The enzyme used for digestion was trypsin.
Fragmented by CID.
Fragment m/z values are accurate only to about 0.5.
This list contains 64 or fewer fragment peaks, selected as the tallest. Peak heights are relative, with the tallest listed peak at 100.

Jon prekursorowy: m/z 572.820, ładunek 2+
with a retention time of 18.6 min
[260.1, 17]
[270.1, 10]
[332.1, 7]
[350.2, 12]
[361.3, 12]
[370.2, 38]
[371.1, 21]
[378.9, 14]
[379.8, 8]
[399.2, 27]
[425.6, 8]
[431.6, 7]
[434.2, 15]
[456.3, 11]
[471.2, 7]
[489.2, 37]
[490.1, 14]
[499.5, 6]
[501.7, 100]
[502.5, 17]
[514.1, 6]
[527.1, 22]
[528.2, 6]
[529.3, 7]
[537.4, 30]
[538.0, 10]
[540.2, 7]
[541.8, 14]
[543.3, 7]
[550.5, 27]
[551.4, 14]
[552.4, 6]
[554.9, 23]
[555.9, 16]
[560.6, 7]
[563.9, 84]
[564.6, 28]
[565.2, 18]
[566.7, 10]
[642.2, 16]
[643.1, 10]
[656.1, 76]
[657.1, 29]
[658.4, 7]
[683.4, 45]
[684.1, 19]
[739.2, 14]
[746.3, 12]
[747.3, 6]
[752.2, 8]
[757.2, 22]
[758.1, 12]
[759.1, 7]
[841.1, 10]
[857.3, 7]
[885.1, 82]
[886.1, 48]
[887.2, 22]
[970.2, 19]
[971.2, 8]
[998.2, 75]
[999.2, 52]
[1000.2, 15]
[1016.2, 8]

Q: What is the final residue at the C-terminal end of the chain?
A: Lysine, i.e. K.

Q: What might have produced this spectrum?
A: RLEQETQIK
Probability correct: 99%
Competing matches: none

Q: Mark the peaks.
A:
  260.1 y2
  270.1 b2
  399.2 b3
  471.2 y4-18
  489.2 y4
  490.1 y4 M+1
  527.1 b4
  528.2 b4 M+1
  563.9 p-18^2+
  656.1 b5
  657.1 b5 M+1
  739.2 b6-18
  746.3 y6
  747.3 y6 M+1
  757.2 b6
  758.1 b6 M+1
  885.1 b7
  886.1 b7 M+1

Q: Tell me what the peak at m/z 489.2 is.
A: Ion: y4. m/z: 489.2. Corresponds to the last 4 residues (TQIK), charge 1+.